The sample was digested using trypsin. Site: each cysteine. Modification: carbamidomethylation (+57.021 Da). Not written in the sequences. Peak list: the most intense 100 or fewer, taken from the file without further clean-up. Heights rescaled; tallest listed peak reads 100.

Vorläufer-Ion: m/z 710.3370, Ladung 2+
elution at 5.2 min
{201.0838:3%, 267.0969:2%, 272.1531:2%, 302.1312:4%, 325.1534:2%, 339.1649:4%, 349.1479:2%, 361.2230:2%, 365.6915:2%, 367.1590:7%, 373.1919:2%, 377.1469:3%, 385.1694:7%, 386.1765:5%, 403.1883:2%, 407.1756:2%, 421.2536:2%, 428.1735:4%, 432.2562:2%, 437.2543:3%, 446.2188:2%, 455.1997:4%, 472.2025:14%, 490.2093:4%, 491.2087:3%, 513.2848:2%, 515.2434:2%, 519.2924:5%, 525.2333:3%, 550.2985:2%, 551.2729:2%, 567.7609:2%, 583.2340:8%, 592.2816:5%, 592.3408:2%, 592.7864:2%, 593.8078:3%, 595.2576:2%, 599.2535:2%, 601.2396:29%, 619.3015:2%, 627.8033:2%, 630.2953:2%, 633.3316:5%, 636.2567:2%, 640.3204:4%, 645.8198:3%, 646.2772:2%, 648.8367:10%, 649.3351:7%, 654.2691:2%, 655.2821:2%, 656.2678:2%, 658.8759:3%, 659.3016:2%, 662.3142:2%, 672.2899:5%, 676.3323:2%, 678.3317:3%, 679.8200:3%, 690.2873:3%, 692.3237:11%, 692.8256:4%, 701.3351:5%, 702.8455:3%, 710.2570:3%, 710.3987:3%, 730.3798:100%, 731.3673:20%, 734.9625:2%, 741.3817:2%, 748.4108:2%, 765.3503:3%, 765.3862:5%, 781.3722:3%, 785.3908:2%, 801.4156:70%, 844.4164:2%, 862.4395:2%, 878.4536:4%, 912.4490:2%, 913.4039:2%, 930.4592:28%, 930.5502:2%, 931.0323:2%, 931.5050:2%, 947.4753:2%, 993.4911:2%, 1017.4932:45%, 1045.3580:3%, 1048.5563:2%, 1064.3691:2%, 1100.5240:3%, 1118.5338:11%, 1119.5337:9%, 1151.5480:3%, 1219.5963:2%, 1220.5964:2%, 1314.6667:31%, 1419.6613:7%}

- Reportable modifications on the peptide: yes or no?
  Yes, as follows: acetylation on the N-terminus.

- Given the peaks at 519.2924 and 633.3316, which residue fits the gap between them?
  They sit 114.0392 apart, and that matches asparagine (N) (residue mass 114.0429).

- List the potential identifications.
  [+42.0106]-SATTSEAPNSAVSR
How sure: firm, 99%
Lower-ranked matches: none close

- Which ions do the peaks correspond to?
  y3 361.2230, y4 432.2562, y5 519.2924, y6 633.3316, y7 730.3798, y7++ 365.6915, y8 801.4156, y9 930.4592, y10 1017.4932, y11 1118.5338, y12 1219.5963, y13++ 645.8198, b2 201.0838, b3 302.1312, b4 403.1883, b5 490.2093, b7 690.2873, y9-H2O 912.4490, y11-H2O 1100.5240, y11-NH3++ 551.2729, b4-H2O 385.1694, b5-H2O 472.2025, b6-H2O 601.2396, b7-H2O 672.2899, p-H2O++ 701.3351, p 1419.6613, b5 iso1 491.2087, y11 iso1 1119.5337, y12 iso1 1220.5964

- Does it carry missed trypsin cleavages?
  There are none.